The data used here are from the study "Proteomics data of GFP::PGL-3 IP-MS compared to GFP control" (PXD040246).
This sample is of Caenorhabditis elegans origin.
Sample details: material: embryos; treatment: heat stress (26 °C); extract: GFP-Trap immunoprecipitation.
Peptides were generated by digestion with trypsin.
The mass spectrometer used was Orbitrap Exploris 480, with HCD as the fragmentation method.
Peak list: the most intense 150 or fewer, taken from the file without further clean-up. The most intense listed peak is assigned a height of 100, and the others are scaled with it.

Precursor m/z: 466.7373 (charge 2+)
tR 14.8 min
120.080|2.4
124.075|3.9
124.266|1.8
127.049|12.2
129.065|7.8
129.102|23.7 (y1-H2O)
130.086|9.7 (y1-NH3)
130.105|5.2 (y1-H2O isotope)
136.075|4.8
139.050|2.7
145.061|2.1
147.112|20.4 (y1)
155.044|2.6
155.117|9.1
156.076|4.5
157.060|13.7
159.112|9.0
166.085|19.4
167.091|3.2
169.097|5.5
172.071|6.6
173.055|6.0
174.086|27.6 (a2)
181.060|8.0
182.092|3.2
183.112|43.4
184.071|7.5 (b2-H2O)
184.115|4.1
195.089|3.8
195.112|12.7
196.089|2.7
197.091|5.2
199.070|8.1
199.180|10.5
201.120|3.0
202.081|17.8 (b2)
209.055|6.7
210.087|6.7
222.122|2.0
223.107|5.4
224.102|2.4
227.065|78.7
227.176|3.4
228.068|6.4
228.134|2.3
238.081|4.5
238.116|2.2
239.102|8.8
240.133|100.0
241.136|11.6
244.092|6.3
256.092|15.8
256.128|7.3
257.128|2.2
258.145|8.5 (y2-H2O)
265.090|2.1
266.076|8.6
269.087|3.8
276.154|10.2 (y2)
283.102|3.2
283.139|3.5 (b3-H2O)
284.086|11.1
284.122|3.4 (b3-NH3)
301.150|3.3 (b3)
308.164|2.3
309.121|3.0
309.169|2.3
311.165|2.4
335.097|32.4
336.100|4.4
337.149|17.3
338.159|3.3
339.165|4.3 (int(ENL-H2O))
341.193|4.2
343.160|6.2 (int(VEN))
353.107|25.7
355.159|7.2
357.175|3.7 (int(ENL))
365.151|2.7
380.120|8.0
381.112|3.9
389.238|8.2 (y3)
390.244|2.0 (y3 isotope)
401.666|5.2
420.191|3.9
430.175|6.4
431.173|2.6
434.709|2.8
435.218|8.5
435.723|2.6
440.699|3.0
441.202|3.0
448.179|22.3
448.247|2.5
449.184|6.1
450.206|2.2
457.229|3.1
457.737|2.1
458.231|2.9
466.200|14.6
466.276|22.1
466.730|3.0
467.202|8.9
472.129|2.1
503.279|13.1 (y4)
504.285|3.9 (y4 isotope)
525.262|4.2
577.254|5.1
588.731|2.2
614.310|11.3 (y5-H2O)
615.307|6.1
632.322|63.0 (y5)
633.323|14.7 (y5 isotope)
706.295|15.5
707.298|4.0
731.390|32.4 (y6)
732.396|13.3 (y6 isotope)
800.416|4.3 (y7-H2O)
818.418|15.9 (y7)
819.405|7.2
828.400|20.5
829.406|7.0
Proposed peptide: NSVENLEK
Certainty: 99%
Other possibilities: none
Modified residues: none | Molecular formula: C38H65N11O16 | Monoisotopic mass: 931.4611 Da | Precursor error: -1.1 ppm | Bonds covered: 7 of 7 | Organism: Caenorhabditis elegans | Order not shown by the fragments: none